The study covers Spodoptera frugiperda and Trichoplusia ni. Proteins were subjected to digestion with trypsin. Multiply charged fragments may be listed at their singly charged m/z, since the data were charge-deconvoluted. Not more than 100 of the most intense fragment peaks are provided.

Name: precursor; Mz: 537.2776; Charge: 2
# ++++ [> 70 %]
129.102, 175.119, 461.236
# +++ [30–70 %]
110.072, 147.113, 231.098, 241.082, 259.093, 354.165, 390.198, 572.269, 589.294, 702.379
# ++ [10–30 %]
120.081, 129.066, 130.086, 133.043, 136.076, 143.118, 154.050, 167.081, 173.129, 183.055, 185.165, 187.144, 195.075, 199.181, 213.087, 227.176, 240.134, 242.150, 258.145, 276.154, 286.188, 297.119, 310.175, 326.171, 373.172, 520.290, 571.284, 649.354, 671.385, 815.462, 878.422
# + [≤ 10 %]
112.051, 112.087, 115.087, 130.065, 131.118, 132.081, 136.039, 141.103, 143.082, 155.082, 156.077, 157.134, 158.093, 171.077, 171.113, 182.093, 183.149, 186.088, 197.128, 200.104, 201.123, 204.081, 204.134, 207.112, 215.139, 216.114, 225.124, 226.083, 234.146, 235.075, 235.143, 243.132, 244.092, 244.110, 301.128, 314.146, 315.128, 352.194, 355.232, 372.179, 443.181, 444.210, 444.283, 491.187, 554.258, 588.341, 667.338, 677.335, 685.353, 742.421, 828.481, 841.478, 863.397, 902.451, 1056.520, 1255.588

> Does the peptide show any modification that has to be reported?
No, none.

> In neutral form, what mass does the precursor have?
With 1.00728 as the proton mass, (m/z − 1.00728) × 2 = 1072.541 Da.

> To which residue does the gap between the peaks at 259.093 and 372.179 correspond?
The two peaks differ by 113.086; this matches leucine or isoleucine (L/I), residue mass 113.084.

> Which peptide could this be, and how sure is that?
EELLQANEK
Probability correct: 99%
Lower-ranked matches: none close

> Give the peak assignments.
y1-H2O 129.102, y1-NH3 130.086, y1 147.113, internal AN-CO 158.093, internal AN 186.088, internal LL-CO 199.181, internal QA 200.104, internal NE-H2O 226.083, internal LL 227.176, a2 231.098, b2-H2O 241.082, internal LQ 242.150, internal NE 244.092, y2-H2O 258.145, b2 259.093, y2 276.154, internal ANE-H2O 297.119, internal QAN 314.146, internal ANE 315.128, b3-H2O 354.165, internal LLQ 355.232, b3 372.179, y3-NH3 373.172, y3 390.198, y4-NH3 444.210, y4 461.236, y5-H2O 571.284, y5-NH3 572.269, y5 589.294, y6-NH3 685.353, y6 702.379, y7 815.462

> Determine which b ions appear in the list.
b2 and b3.

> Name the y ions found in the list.
y1, y2, y3, y4, y5, y6 and y7.